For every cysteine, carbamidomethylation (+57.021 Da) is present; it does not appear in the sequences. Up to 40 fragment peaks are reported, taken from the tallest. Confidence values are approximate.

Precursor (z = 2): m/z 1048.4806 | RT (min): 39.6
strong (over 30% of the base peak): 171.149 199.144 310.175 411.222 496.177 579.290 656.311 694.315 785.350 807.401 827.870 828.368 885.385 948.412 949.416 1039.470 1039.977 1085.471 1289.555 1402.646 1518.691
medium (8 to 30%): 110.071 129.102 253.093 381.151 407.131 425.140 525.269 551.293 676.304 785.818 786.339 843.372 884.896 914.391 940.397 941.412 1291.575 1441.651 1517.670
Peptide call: VVAGN(deam)HDIGFHYEMNTYK
Match probability: 0.99
Other contenders: none
Protein: Metallophosphoesterase 1 (MPPE1, Q53F39)
Precursor neutral mass: 2094.947 Da
Identified fragments:
y2 310.175
y3 411.222
y4 525.269
y5 656.311
y6 785.350
y7 948.412
y8 1085.471
y10 1289.555
y11 1402.646
y12 1517.670
y13^2 827.870
y14^2 885.385
y16^2 949.416
b2 199.144
b6 579.290
b7 694.315
b8 807.401
b15^2 843.372
y1-H2O 129.102
y16-H2O^2 940.397
b7-H2O 676.304
b16-H2O^2 884.896
a2 171.149
a6 551.293
parent-H2O^2 1039.470
parent-NH3^2 1039.977
int N(deam)H 253.093
int AGN(deam)H 381.151
int GN(deam)HD 425.140
imm H 110.071
y13^2 13C 828.368

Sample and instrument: The sample comes from Homo sapiens. Protein cleavage by trypsin. Fragmented using HCD.